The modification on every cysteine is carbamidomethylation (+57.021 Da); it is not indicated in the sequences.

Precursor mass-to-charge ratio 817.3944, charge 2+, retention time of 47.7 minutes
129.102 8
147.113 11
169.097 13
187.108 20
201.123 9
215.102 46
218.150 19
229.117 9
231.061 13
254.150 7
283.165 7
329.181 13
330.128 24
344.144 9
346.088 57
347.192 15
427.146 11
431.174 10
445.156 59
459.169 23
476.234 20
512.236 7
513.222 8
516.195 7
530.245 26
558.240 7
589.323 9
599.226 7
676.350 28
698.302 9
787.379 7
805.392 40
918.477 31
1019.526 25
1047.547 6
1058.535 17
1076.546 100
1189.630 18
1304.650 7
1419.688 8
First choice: VDDDLGTIESLEEAK [high, 99%]
Share of listed intensity explained: 91%; Protein: Myosin-10 (MYH10, P35580); Position in protein: 1380-1394; Species: Homo sapiens; Residues the ladder does not order: V1-D2
Peak labels: 147.113 -> y1 | 218.150 -> y2 | 347.192 -> y3 | 476.234 -> y4 | 589.323 -> y5 | 676.350 -> y6 | 805.392 -> y7 | 918.477 -> y8 | 1019.526 -> y9 | 1076.546 -> y10 | 1189.630 -> y11 | 1304.650 -> y12 | 1419.688 -> y13 | 215.102 -> b2 | 330.128 -> b3 | 445.156 -> b4 | 558.240 -> b5 | 129.102 -> y1-18 | 201.123 -> y2-17 | 329.181 -> y3-18 | 787.379 -> y7-18 | 1058.535 -> y10-18 | 427.146 -> b4-18 | 698.302 -> b7-18 | 187.108 -> a2 | 530.245 -> a5 | 229.117 -> int(DL) | 231.061 -> int(DD) | 344.144 -> int(DDL) | 346.088 -> int(DDD) | 459.169 -> int(DDDL)

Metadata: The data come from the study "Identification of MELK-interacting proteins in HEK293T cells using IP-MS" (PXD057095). This sample is of Homo sapiens origin. The sample: strain: HEK293T; material: cell lysate; extract: anti-FLAG immunoprecipitate, 3×FLAG peptide eluate; time: 48 h after transfection. Enzymatic digestion was performed using trypsin. Instrument and fragmentation method: Q Exactive HF, HCD.